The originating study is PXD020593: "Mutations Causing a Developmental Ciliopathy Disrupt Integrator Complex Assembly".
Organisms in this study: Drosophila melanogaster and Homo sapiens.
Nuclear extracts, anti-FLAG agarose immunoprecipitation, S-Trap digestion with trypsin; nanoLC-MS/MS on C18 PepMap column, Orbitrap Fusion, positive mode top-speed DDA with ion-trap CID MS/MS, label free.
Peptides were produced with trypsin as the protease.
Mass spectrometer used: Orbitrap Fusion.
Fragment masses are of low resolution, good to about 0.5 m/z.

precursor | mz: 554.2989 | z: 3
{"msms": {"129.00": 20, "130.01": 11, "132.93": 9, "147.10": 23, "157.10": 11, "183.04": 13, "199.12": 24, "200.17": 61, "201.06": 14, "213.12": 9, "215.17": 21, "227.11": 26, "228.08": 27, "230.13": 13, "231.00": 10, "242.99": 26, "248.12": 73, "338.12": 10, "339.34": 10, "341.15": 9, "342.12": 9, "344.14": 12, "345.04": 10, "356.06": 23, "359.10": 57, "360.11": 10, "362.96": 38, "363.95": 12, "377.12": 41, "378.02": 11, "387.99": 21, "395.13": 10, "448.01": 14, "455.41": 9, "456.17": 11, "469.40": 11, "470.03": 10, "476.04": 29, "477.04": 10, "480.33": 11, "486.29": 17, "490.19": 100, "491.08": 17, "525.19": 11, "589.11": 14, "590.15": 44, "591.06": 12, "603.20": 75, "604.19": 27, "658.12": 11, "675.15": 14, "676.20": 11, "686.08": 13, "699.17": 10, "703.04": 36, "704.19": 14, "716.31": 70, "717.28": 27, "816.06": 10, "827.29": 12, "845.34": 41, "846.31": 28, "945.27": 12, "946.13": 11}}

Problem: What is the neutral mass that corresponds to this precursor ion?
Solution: 1659.875 Da, the result of (m/z minus 1.00728) times 3.

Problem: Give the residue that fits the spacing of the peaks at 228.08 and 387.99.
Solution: It works out to 159.91, which fits cysteine (C) with carbamidomethylation (residue mass 160.03).

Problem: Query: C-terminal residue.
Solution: Residue: lysine (K).

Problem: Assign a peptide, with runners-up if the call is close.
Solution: NIC[Carbamidomethyl]SDLLELLIETK
Assignment confidence: almost certain, 99%
Close rivals: -

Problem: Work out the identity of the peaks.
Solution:
y1 147.10
y2 248.12
y3 377.12
y4 490.19
y5 603.20
y6 716.31
y7 845.34
b2 228.08
b3 387.99
b5 590.15
b6 703.04
b8 945.27
y1-H2O 129.00
a2 200.17
y6²⁺ or y3-H2O 359.10
y3 13C 378.02
y4 13C 491.08
b5 13C 591.06
y5 13C 604.19
b6 13C 704.19
y7 13C 846.31

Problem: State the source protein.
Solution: ATP-dependent RNA helicase bel (bel, Q9VHP0, Drosophila melanogaster), residues 669 to 682; it is shared, with other genes numbering 1.

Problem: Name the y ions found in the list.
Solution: y1, y2, y3, y4, y5, y6 and y7.

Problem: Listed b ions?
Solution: b2, b3, b5, b6 and b8.

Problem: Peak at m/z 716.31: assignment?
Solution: m/z 716.31, ion y6, the last 6 residues (LLIETK), charge 1+.